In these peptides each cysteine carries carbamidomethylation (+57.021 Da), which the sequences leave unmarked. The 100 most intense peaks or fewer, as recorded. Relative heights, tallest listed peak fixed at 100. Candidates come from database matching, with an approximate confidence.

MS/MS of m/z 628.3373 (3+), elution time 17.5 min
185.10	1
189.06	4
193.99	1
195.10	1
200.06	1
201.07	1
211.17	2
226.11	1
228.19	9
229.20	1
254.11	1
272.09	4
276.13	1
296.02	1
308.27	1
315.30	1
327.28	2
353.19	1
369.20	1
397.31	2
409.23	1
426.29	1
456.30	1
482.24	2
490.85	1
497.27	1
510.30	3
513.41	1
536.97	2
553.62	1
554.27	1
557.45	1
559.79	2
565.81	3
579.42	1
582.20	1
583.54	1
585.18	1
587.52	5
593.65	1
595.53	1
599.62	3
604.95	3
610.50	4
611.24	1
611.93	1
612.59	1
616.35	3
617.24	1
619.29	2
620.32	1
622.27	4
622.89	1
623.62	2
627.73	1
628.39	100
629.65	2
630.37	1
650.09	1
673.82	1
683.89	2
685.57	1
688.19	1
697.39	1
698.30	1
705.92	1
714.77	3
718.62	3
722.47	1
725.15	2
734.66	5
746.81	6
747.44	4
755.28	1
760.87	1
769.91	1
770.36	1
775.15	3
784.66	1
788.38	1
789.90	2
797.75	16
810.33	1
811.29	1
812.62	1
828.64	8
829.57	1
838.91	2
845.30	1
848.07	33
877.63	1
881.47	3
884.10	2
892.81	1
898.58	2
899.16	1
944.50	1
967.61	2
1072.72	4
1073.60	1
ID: TSSLDGPAAAVLSRTSPPR [85%]
Mods: none; Backbone bonds with an ion: 6 of 18; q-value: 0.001; Species: Mus musculus; Precursor neutral mass: 1881.990 Da; Order not fixed by the main ion series: T1-S2, L4-R14, P18-R19
Fragment ions: y2+ at 272.09; y3+ at 369.20; y4+ at 456.30; y5+ at 557.45; y17++ at 848.07; y17+++ at 565.81; b2+ at 189.06; b3+ at 276.13; b15++ at 714.77; b17-H2O++ at 797.75

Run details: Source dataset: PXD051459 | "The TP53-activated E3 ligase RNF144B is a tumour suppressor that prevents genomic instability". The sample was sourced from Mus musculus. The sample: material: oncogene-expressing (E1A, HRas G12V) mouse embryonic fibroblasts; genotype: Rnf144b knockdown (shRNA); medium: DMEM with 10% FBS. The protein sample was treated with trypsin for digestion. Fragmentation was carried out by HCD, with Orbitrap Eclipse as the instrument. The fragment scans are low resolution (about ±0.5 m/z).